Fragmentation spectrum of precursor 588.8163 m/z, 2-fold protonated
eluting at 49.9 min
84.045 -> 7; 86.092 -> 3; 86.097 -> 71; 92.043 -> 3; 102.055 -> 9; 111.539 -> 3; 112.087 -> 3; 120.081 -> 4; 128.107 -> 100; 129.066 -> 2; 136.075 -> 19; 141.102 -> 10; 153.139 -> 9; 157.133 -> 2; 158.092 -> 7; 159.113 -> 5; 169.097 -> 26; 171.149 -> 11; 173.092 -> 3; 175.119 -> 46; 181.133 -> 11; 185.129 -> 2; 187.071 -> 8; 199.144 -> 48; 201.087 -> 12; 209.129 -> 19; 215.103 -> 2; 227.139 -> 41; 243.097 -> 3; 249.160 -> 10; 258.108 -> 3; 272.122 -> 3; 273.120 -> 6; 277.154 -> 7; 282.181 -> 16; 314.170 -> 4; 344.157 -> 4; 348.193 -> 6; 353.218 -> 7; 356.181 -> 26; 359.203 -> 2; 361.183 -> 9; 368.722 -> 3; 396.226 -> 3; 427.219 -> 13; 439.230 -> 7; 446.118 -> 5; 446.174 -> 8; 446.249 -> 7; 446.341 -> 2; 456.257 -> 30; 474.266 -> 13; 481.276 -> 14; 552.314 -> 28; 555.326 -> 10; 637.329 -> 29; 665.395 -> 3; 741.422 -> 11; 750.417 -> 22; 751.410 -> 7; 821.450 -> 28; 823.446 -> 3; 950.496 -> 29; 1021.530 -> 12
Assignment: (ac)-LAEALYIADR
Est. probability: 0.90
Other possibilities: nothing close
PTMs: acetylation on the N-terminus
Mass error: -0.5 ppm
Intensity explained: 74%
Bonds covered: 8 of 9
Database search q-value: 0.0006
Protein: SNW domain-containing protein 1 (SNW1, Q13573)
Neutral mass: 1175.618 Da
Residues whose order the peaks leave open: A8-D9
What each peak is:
175.119	y(1)
361.183	y(3)
474.266	y(4)
637.329	y(5)
750.417	y(6)
821.450	y(7)
950.496	y(8)
1021.530	y(9)
227.139	b(2)
356.181	b(3)
427.219	b(4)
158.092	y(1)-NH3
273.120	y(2)-NH3
344.157	y(3)-NH3
456.257	y(4)-H2O
209.129	b(2)-H2O
128.107	a(1)
199.144	a(2)
157.133	int. AL-CO
173.092	int. AE-CO
185.129	int. AL
187.071	int. AD
201.087	int. AE
249.160	int. LY-CO
272.122	int. AEA
277.154	int. LY
314.170	int. EAL
348.193	int. ALY
84.045	imm E-H2O
86.097	imm L/I
102.055	imm E
112.087	imm R-NH3
136.075	imm Y

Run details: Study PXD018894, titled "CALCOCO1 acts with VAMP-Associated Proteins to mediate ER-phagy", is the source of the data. The origin of the sample is Homo sapiens. The proteins were cleaved with trypsin. The peptide ions were fragmented by HCD; the mass spectrometer was Q Exactive.